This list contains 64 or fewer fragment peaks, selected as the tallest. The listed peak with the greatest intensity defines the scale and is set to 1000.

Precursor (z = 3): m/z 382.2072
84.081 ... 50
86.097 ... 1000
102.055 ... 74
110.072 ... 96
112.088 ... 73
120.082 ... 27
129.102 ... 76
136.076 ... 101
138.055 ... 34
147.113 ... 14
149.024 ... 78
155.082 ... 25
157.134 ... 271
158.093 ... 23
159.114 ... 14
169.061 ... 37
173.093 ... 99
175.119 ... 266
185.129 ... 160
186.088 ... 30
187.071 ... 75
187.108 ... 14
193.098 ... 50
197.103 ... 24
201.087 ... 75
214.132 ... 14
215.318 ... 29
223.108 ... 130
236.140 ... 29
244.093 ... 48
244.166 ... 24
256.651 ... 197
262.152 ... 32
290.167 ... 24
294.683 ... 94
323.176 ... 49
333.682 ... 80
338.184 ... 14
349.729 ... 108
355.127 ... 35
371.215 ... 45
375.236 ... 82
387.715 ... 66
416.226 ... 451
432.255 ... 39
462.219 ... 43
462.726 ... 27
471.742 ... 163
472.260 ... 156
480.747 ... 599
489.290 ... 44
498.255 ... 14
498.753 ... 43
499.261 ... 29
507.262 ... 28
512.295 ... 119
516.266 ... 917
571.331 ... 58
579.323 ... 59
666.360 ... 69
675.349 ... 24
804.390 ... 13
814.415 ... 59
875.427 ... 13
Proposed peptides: {"IAEGGEVTGRR": 0.99}
Formula: C46H81N17O17
Ion assignments: imm(L/I) 86.097, imm(E) 102.055, imm(R-NH3) 112.088, a2 157.134, y1-NH3 158.093, int EG-H2O 169.061, int AE-CO 173.093, y1 175.119, b2 185.129, int EG 187.071, int AE 201.087, int GR 214.132, y4-H2O^2+ 236.140, int EGG 244.093, y5^2+ 294.683, y3-NH3 371.215, y7^2+ 387.715, y8^2+ 416.226, y9-H2O^2+ 471.742, y4-NH3 472.260, y9^2+ 480.747, y4 489.290, y10-H2O^2+ 507.262, y10^2+ 516.266, y5-NH3 571.331, y8-NH3 814.415

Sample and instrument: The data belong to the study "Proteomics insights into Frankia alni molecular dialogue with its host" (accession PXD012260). Species: Frankia alni ACN14a. Enzymatic digestion was performed using trypsin. The spectra were recorded on Q Exactive.